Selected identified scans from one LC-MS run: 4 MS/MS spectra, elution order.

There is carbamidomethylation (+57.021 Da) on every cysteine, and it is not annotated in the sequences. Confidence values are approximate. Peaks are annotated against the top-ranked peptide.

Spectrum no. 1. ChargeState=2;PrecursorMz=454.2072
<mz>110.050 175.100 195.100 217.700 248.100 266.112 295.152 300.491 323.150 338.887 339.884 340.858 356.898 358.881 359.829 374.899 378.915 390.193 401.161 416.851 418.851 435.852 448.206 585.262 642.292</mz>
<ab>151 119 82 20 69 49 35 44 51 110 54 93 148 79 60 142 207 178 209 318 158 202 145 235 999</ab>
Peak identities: 642.29 (y6) | 585.26 (y5) | 448.21 (y4) | 323.15 (b4) | 295.15 (a4)
Match: AGHGHSADR (0.90)
PTMs: none
Mass error: -6.4 ppm
Backbone bonds with an ion: 3 of 8

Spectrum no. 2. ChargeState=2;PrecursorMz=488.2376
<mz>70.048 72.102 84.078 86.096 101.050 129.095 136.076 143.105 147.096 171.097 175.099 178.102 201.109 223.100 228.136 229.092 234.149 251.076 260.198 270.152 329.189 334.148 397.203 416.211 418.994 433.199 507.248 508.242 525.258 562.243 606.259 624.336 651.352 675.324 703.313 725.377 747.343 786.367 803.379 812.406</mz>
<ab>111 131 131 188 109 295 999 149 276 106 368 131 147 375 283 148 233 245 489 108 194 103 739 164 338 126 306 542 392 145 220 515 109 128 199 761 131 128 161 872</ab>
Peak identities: 136.08 (imm Y) | 812.41 (y7) | 725.38 (y6) | 397.20 (y3) | 508.24 (y4-NH3) | 624.34 (y5) | 525.26 (y4) | 507.25 (y4-H2O) | 234.15 (y2) | 416.21 (STVQ internal) | 562.24 (b5-NH3) | 433.20 (b4-H2O)
Match: YSTVQYSK (0.99)
PTMs: none
Mass error: -10.5 ppm
Backbone bonds with an ion: 6 of 7

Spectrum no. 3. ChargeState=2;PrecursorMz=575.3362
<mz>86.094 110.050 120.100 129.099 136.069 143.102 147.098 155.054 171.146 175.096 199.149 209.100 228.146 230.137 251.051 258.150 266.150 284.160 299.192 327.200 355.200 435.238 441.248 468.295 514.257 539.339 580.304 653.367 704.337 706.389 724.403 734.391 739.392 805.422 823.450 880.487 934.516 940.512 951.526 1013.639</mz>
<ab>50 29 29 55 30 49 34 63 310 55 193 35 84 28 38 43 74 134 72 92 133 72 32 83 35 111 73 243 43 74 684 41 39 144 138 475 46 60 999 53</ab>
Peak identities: 951.53 (y10) | 724.40 (y7) | 880.49 (y9) | 171.15 (a2) | 653.37 (y6) | 355.20 (y3) | 327.20 (b4) | 468.30 (y4) | 86.09 (imm L/I) | 934.52 (y10-NH3) | 209.10 (AH internal)
Match: VVAGVANALAHK (0.99)
PTMs: none
Mass error: -7.6 ppm
Backbone bonds with an ion: 7 of 11

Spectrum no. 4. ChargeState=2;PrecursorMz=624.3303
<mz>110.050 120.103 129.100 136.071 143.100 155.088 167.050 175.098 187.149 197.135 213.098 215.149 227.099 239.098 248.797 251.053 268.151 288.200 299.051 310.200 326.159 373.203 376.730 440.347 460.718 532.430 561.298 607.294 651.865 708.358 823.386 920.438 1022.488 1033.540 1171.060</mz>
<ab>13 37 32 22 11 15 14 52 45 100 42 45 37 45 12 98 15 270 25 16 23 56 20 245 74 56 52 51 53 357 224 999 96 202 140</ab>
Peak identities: 920.44 (y8) | 708.36 (y6) | 288.20 (y2) | 823.39 (y7) | 460.72 (y8 2+) | 561.30 (y5)
Match: ITLPDFTGDLR (0.99)
PTMs: none
Mass error: -7.8 ppm
Backbone bonds with an ion: 5 of 10

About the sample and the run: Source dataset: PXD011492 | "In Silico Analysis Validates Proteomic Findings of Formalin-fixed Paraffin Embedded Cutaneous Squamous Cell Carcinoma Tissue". Sample species: Homo sapiens. The sample: material: skin tissue, formalin-fixed paraffin-embedded, laser-capture microdissected; clinical group: normal skin. Protease: trypsin. Measurements were performed with LTQ Orbitrap as the instrument.